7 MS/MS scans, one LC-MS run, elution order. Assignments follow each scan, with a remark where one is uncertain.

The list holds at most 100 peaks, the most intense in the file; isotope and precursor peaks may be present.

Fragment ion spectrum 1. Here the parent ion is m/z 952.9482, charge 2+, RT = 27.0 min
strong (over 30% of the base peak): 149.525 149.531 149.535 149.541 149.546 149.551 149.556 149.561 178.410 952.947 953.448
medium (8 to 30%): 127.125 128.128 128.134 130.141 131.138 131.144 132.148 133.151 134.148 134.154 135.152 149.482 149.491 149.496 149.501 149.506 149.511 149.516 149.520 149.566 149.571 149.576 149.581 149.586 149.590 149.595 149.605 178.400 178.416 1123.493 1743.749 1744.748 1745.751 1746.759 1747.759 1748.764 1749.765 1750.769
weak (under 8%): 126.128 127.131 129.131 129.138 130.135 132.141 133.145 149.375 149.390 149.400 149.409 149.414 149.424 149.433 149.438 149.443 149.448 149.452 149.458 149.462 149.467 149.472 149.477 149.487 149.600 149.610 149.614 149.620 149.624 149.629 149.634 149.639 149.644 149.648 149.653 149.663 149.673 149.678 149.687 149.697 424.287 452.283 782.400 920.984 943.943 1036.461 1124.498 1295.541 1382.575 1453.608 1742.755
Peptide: [TMTpro]-FASGDSGAGC[Carbamidomethyl]WSVSGR - 0.80; another sequence or form - 0.20
Assignments: 1036.461 y10, 1123.493 y11, 1295.541 y13, 1382.575 y14, 1453.608 y15, 452.283 b1, 782.400 b5, 424.287 a1, 943.943 precursor-H2O++, 952.947 precursor++, 126.128 reporter, 127.125 reporter, 127.131 reporter, 128.128 reporter, 128.134 reporter, 129.131 reporter, 129.138 reporter, 130.135 reporter, 130.141 reporter, 131.138 reporter, 131.144 reporter, 132.141 reporter, 132.148 reporter, 133.145 reporter, 133.151 reporter, 134.148 reporter, 134.154 reporter, 135.152 reporter, 953.448 precursor++ M+1, 1124.498 y11 M+1

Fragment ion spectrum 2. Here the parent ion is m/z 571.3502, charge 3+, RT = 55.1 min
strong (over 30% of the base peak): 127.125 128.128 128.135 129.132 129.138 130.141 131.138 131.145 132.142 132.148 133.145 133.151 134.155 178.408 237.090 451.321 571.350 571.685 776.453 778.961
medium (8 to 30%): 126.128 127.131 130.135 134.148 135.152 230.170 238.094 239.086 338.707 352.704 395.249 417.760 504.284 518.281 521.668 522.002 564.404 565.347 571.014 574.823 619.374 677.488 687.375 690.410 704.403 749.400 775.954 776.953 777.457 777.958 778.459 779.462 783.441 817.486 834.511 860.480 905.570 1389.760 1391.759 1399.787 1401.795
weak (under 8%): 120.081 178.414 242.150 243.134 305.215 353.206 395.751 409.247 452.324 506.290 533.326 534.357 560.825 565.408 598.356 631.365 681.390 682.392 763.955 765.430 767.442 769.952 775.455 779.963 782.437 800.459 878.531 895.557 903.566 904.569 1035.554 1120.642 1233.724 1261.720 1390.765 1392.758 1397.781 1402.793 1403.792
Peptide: [TMTpro]-RNEIW[Dioxidation]LLK[TMTpro] - 0.90
Assignments: 451.321 y1, 564.404 y2, 677.488 y3, 895.557 y4, 704.403 b3, 352.704 b3++, 817.486 b4, 409.247 b4++, 1035.554 b5, 518.281 b5++, 574.823 b6++, 1261.720 b7, 631.365 b7++, 878.531 y4-NH3, 1233.724 y7-H2O, 687.375 b3-NH3, 800.459 b4-NH3, 565.347 precursor-H2O+++, 571.350 precursor+++, 305.215 tag ion, 126.128 reporter, 127.125 reporter, 127.131 reporter, 128.128 reporter, 128.135 reporter, 129.132 reporter, 129.138 reporter, 130.135 reporter, 130.141 reporter, 131.138 reporter, 131.145 reporter, 132.142 reporter, 132.148 reporter, 133.145 reporter, 133.151 reporter, 134.148 reporter, 134.155 reporter, 135.152 reporter, 353.206 b3++ M+1, 452.324 y1 M+1, 565.408 y2 M+1, 571.685 precursor+++ M+1

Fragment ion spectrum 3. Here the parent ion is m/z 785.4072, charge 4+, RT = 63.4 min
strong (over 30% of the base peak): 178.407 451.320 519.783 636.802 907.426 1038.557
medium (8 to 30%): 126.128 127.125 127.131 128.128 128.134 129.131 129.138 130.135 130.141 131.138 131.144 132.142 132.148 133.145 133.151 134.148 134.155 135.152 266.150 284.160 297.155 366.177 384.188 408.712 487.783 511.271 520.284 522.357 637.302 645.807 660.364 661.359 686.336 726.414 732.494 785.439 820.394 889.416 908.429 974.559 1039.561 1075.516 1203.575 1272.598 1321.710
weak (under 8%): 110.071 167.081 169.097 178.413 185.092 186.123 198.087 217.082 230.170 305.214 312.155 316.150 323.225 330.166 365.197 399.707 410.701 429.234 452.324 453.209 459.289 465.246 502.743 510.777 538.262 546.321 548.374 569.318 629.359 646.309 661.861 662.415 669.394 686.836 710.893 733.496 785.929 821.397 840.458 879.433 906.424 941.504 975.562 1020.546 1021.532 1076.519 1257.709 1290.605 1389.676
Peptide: [TMTpro]-PGSNC[Carbamidomethyl]SPAQSVLSEVPSVPTNGM[Oxidation]AK[TMTpro] - 0.99
Assignments: 451.320 y1, 522.357 y2, 669.394 y3, 726.414 y4, 840.458 y5, 941.504 y6, 1038.557 y7, 519.783 y7++, 569.318 y8++, 1321.710 y10, 661.359 y10++, 710.893 y11++, 459.289 b2, 546.321 b3, 660.364 b4, 820.394 b5, 907.426 b6, 1075.516 b8, 1203.575 b9, 1290.605 b10, 1389.676 b11, 662.415 y4-CH4SO, 974.559 y7-CH4SO, 1020.546 y7-H2O, 1021.532 y7-NH3, 487.783 y7-CH4SO++, 510.777 y7-H2O++, 511.271 y7-NH3++, 1257.709 y10-CH4SO, 629.359 y10-CH4SO++, 889.416 b6-H2O, 1272.598 b10-H2O, 879.433 a6, 167.081 int. SP-H2O, 169.097 int. PA, 185.092 int. SP, 217.082 int. SE, 266.150 int. VPS-H2O, 284.160 int. VPS, 297.155 int. PAQ, 312.155 int. LSE-H2O, 316.150 int. SEV, 330.166 int. LSE, 384.188 int. SPAQ, 429.234 int. VLSE, 305.214 tag ion, 126.128 reporter, 127.125 reporter, 127.131 reporter, 128.128 reporter, 128.134 reporter, 129.131 reporter, 129.138 reporter, 130.135 reporter, 130.141 reporter, 131.138 reporter, 131.144 reporter, 132.142 reporter, 132.148 reporter, 133.145 reporter, 133.151 reporter, 134.148 reporter, 134.155 reporter, 135.152 reporter, 452.324 y1 M+1, 520.284 y7++ M+1, 661.861 y10++ M+1, 821.397 b5 M+1, 908.429 b6 M+1, 975.562 y7-CH4SO M+1, 1039.561 y7 M+1, 1076.519 b8 M+1

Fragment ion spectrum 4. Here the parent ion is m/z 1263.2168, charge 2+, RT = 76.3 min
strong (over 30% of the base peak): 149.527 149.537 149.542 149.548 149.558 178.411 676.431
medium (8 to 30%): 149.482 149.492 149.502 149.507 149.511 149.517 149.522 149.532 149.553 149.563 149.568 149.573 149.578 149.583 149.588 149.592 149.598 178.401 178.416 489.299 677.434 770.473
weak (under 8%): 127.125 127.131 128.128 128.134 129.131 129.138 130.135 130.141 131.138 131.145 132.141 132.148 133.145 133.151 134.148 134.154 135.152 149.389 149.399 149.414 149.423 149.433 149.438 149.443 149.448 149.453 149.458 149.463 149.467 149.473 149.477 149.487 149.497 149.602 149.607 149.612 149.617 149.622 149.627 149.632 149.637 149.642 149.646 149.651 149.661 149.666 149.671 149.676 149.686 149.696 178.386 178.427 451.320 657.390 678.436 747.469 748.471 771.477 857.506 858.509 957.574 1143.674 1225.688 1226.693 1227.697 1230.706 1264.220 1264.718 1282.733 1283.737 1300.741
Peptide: [TMTpro]-PSPAISVSVSAPAFYAPQK[TMTpro] - 0.85; another sequence or form - 0.15
Assignments: 451.320 y1, 676.431 y3, 747.469 y4, 1225.688 y8, 489.299 b2, 657.390 b4, 770.473 b5, 857.506 b6, 1300.741 b11, 1282.733 b11-H2O, 127.125 reporter, 127.131 reporter, 128.128 reporter, 128.134 reporter, 129.131 reporter, 129.138 reporter, 130.135 reporter, 130.141 reporter, 131.138 reporter, 131.145 reporter, 132.141 reporter, 132.148 reporter, 133.145 reporter, 133.151 reporter, 134.148 reporter, 134.154 reporter, 135.152 reporter, 677.434 y3 M+1, 678.436 y3 M+2, 748.471 y4 M+1, 771.477 b5 M+1, 858.509 b6 M+1, 1283.737 b11-H2O M+1

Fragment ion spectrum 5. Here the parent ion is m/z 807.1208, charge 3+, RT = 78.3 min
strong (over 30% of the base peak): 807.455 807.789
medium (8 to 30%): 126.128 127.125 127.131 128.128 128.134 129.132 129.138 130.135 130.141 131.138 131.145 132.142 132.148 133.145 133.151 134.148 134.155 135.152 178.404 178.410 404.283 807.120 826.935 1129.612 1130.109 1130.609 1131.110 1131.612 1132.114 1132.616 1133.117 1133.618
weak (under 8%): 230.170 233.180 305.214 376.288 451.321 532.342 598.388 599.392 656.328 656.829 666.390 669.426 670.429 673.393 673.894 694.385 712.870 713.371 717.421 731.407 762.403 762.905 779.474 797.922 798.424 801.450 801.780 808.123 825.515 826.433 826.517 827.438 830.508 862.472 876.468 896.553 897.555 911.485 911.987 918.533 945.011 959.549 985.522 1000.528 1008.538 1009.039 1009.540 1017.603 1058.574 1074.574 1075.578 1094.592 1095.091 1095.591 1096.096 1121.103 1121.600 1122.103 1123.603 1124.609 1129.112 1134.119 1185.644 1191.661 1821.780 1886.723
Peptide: unidentified

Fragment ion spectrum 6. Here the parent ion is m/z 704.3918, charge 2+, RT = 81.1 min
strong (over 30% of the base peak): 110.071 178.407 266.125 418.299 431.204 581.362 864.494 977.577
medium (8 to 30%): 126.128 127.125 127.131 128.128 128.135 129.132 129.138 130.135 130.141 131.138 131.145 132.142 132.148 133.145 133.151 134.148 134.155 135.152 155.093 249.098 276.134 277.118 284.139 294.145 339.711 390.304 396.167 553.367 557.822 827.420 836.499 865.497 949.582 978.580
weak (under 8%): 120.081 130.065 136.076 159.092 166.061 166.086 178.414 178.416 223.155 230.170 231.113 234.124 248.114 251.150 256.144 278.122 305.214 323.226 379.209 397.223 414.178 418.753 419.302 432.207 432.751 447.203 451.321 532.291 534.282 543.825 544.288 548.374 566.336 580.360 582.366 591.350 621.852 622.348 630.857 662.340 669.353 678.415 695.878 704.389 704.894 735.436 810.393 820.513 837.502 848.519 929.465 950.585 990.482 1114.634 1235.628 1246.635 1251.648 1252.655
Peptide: [TMTpro]-LYPWIHQF - 0.99
Assignments: 166.086 y1, 294.145 y2, 431.204 y3, 544.288 y4, 827.420 y6, 990.482 y7, 418.299 b1, 581.362 b2, 678.415 b3, 864.494 b4, 977.577 b5, 1114.634 b6, 557.822 b6++, 621.852 b7++, 276.134 y2-H2O, 277.118 y2-NH3, 414.178 y3-NH3, 810.393 y6-NH3, 390.304 a1, 553.367 a2, 836.499 a4, 949.582 a5, 695.878 precursor-NH3++, 704.389 precursor++, 223.155 int. IH-CO, 251.150 int. IH, 256.144 int. PW-CO, 266.125 int. HQ, 284.139 int. PW, 379.209 int. IHQ, 397.223 int. PWI, 447.203 int. YPW, 534.282 int. PWIH, 662.340 int. PWIHQ, 110.071 immonium H, 120.081 immonium F, 136.076 immonium Y, 159.092 immonium W, 305.214 tag ion, 126.128 reporter, 127.125 reporter, 127.131 reporter, 128.128 reporter, 128.135 reporter, 129.132 reporter, 129.138 reporter, 130.135 reporter, 130.141 reporter, 131.138 reporter, 131.145 reporter, 132.142 reporter, 132.148 reporter, 133.145 reporter, 133.151 reporter, 134.148 reporter, 134.155 reporter, 135.152 reporter, 278.122 y2-NH3 M+1, 419.302 b1 M+1, 432.207 y3 M+1, 582.366 b2 M+1, 622.348 b7++ M+1, 704.894 precursor++ M+1, 837.502 a4 M+1, 865.497 b4 M+1, 950.585 a5 M+1, 978.580 b5 M+1

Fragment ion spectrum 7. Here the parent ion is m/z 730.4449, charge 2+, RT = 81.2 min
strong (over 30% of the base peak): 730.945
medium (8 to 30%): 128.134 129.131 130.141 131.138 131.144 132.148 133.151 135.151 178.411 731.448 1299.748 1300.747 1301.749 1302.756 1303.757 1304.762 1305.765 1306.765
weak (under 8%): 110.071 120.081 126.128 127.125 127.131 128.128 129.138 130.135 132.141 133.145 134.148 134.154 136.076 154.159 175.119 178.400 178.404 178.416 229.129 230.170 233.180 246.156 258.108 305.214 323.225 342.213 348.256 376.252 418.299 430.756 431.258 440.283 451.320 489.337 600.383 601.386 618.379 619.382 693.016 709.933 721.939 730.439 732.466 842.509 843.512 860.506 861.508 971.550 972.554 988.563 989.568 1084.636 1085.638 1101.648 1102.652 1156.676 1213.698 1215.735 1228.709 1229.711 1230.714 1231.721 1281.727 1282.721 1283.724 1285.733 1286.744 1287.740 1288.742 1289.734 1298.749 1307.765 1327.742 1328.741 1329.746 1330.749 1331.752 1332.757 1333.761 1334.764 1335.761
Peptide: [TMTpro]-AIEIEQLLAR - 0.90
Assignments: 175.119 y1, 246.156 y2, 600.383 y5, 842.509 y7, 971.550 y8, 1084.636 y9, 376.252 b1, 489.337 b2, 618.379 b3, 860.506 b5, 988.563 b6, 1101.648 b7, 229.129 y2-NH3, 342.213 y3-NH3, 348.256 a1, 730.439 precursor++, 305.214 tag ion, 126.128 reporter, 127.125 reporter, 127.131 reporter, 128.128 reporter, 128.134 reporter, 129.131 reporter, 129.138 reporter, 130.135 reporter, 130.141 reporter, 131.138 reporter, 131.144 reporter, 132.141 reporter, 132.148 reporter, 133.145 reporter, 133.151 reporter, 134.148 reporter, 134.154 reporter, 135.151 reporter, 601.386 y5 M+1, 619.382 b3 M+1

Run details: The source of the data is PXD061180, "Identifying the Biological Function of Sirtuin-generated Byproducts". Biological source: Homo sapiens. Experimental condition: strain: HCT116; material: cell lysate; extract: soluble fraction after 48-58 °C heat gradient; multiplexed treatments: water control, O-acetyl-ADP-ribose, ADP-ribose, nicotinamide, NAD, AMP (1 mM each). Digestion protease: trypsin. Precursors were fragmented using HCD; instrument: Orbitrap Fusion Lumos.